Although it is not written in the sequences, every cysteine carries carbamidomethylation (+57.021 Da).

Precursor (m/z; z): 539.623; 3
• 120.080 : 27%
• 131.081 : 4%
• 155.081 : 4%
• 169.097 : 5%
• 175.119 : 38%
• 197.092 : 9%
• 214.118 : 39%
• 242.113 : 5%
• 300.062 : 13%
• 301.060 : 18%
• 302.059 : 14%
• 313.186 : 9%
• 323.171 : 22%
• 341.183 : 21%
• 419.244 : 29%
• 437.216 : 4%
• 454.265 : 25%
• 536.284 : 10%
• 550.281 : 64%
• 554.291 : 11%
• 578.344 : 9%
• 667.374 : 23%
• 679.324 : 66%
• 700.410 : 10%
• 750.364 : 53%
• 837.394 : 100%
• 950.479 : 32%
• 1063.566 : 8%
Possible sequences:
1. VNPGSVILSAEMMLR (prob. 0.99)
Formula: C69H121N19O21S2
Theoretical neutral mass: 1615.8426 Da
Bonds covered: 9 of 14
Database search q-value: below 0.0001
Observed mass: 1615.847 Da
Peaks accounted for:
175.119	y1
419.244	y3
550.281	y4
679.324	y5
750.364	y6
837.394	y7
950.479	y8
1063.566	y9
214.118	b2
554.291	b6
667.374	b7
197.092	b2-17
437.216	b5-18
536.284	b6-18
155.081	internal PG
242.113	internal PGS
341.183	internal PGSV
454.265	internal PGSVI

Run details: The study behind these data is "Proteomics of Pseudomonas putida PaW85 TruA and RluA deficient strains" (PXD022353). Source species: Pseudomonas putida KT2440. The sample: strain: PaW85 (KT2440 isogenic); material: whole cells; genotype: wild type; medium: M9 glucose + casamino acids; time: mid-log phase. The sample was digested using trypsin. The measurements were made on LTQ Orbitrap XL.